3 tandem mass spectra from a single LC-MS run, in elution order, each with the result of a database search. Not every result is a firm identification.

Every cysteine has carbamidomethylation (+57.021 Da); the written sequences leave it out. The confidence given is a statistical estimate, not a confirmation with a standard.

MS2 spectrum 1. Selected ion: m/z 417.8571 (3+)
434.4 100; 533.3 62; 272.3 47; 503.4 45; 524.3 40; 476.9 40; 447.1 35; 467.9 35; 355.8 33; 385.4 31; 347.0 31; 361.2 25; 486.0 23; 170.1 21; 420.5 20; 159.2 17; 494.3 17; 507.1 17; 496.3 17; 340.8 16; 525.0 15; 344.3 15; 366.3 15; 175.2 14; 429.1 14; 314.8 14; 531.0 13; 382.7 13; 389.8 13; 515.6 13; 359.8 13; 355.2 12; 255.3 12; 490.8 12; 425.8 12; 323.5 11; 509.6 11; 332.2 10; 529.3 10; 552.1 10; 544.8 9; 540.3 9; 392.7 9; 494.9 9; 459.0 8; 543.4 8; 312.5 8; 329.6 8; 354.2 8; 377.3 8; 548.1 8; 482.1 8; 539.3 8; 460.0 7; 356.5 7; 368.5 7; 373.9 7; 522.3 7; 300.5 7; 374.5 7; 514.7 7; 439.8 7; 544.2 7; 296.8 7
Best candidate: WLQGSQELPR with a potassium ion in place of a proton (+37.956 Da); the site is not settled, 90%
Fragment assignments: 175.2 (y1+) | 272.3 (y2+) | 385.4 (y3+) | 340.8 (y5++) | 476.9 (y8++) | 533.3 (y9++) | 434.4 (b7++) | 490.8 (b8++) | 539.3 (b9++) | 159.2 (immonium W)

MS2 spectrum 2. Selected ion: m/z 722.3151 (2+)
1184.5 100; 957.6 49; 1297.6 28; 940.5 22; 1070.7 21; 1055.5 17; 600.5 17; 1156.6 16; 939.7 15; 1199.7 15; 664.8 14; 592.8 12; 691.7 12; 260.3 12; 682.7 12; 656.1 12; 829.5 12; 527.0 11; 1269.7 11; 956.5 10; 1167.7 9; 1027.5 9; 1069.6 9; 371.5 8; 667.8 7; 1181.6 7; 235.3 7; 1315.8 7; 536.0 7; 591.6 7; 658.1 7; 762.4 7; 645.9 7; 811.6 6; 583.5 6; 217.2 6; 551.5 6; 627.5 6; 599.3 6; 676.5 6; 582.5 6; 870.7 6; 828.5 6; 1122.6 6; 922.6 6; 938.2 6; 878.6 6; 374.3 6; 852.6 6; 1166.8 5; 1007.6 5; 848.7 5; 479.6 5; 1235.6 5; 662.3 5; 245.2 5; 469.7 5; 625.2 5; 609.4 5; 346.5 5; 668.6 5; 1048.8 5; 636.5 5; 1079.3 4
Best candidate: unknown

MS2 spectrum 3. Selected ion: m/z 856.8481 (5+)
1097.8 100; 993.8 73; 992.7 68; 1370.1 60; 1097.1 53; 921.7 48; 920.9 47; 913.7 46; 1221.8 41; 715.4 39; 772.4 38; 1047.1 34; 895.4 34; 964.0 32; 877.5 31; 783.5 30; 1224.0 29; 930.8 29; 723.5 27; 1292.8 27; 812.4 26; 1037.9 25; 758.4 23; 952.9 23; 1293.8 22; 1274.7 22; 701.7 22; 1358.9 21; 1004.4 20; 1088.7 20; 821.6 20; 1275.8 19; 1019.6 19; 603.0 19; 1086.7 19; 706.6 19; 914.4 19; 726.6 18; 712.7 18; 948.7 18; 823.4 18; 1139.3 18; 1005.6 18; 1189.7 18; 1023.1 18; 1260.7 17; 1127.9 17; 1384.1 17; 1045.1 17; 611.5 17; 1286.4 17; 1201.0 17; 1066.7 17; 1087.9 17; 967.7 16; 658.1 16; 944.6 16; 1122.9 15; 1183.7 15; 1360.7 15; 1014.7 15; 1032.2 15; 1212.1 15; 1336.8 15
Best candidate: LLSHCLLVTLAAHLPAEFTPAVHASLDKFLASVSTVLTSK, carrying a sodium ion in place of a proton (+21.982 Da) at an undetermined site, 40%
Fragment assignments: 921.7 (y9+) | 992.7 (y10+) | 1037.9 (y20++) | 758.4 (y22+++) | 1370.1 (y26++) | 913.7 (y26+++) | 1221.8 (b11+) | 1292.8 (b12+) | 715.4 (b13++) | 772.4 (b14++) | 1336.8 (b25++) | 1097.1 (b30+++) | 1088.7 (y11-NH3+) | 611.5 (b5+ or b11++) | 1293.8 (b12+ M+1)

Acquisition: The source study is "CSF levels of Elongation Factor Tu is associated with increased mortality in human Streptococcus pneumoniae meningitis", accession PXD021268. Species: Homo sapiens. Experimental condition: material: cerebrospinal fluid; clinical group: pneumococcal meningitis; time: hospital admission, before antibiotics. The proteins were cleaved with trypsin. MS/MS on LTQ Orbitrap, fragmentation by CID. Fragment m/z values are accurate only to about 0.5.